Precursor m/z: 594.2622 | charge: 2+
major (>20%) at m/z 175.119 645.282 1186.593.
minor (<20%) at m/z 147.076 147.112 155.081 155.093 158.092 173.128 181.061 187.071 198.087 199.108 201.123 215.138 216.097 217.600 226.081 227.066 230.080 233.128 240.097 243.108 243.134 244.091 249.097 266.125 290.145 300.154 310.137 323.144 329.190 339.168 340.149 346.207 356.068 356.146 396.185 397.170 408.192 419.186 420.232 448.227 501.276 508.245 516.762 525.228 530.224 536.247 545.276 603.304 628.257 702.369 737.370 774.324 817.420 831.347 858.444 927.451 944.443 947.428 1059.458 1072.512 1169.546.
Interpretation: QDLGEPEEDR
Estimated confidence: 0.99
Elemental formula: C47H74N14O22
Intensity explained: 40%
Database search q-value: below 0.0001
Precursor neutral mass: 1186.510 Da
Peak labels: 158.09: y1-NH3, 175.12: y1, 187.07: internal GE, 216.10: a2, 226.08: b2-H2O, 227.07: b2-NH3, 244.09: b2, 290.15: y2, 300.15: internal LGE, 323.14: y5^2, 339.17: b3-H2O, 340.15: b3-NH3, 356.15: internal EPE, 396.19: b4-H2O, 397.17: b4-NH3, 419.19: y3, 525.23: b5-H2O, 530.22: y9^2, 628.26: y5-NH3, 645.28: y5, 774.32: y6, 831.35: y7, 1059.46: y9

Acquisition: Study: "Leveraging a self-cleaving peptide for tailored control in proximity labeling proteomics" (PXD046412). Sample: Homo sapiens. The sample: material: cells; extract: streptavidin pull-down of biotinylated proteins. Protease for the digest: trypsin. Spectra from Q Exactive HF. Processing: isotope clusters collapsed and converted to charge 1; other peaks left as measured.